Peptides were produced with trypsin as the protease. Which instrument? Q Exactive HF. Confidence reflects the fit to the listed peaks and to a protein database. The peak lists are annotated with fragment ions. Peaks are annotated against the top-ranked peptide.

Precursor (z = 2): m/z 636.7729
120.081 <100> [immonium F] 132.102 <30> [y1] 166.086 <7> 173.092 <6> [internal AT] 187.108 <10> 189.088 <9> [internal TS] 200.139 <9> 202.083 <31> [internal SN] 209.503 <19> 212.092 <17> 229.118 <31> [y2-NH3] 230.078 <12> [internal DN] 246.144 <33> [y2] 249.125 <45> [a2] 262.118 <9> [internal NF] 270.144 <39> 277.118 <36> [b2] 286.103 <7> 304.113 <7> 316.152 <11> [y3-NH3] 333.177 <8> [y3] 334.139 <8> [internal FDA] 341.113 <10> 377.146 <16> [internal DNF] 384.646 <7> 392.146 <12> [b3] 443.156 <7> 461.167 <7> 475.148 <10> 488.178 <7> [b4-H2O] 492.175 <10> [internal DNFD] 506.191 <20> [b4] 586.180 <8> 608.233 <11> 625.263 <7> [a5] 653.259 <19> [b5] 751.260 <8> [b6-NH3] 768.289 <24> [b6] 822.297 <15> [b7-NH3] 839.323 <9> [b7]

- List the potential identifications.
  FEDNFDATSNL [0.99]

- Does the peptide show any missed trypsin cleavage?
  Missed cleavages: none.

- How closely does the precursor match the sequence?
  The theoretical value, m/z 636.7726, yields a relative error of +0.5 ppm.